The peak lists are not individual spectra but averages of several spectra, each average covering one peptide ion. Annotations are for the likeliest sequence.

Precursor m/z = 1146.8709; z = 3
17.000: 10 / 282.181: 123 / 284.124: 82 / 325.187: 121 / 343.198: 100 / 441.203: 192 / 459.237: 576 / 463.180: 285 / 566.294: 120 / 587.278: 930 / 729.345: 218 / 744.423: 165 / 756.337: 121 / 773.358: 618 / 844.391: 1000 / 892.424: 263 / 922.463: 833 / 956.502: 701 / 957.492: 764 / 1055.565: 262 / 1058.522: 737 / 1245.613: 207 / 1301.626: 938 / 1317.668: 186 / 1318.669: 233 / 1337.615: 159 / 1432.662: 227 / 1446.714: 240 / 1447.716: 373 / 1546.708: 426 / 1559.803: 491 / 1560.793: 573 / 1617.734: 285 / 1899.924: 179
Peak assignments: 587.278 = y5+, 773.358 = y6+, 844.391 = y7+, 1058.522 = y9+, 1301.626 = y11+, 1432.662 = y12+, 1546.708 = y13+, 1617.734 = y14+, 441.203 = y4-NH3+, 756.337 = y6-NH3+, 892.424 = y16-H2O++, 282.181 = internal-PLA, 284.124 = internal-PAD
What it could be:
  M(ox)NLYSQELDETISPLAANMGWTIAWEPADR	85%
  other	15%
Chemical formula: C151H228N38O50S2 | Theoretical neutral mass: 3437.5908 Da | Intensity explained: 47% | Backbone bonds with an ion: 8 of 29

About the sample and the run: The sample originates from Escherichia coli. MS2 fragmentation method: HCD.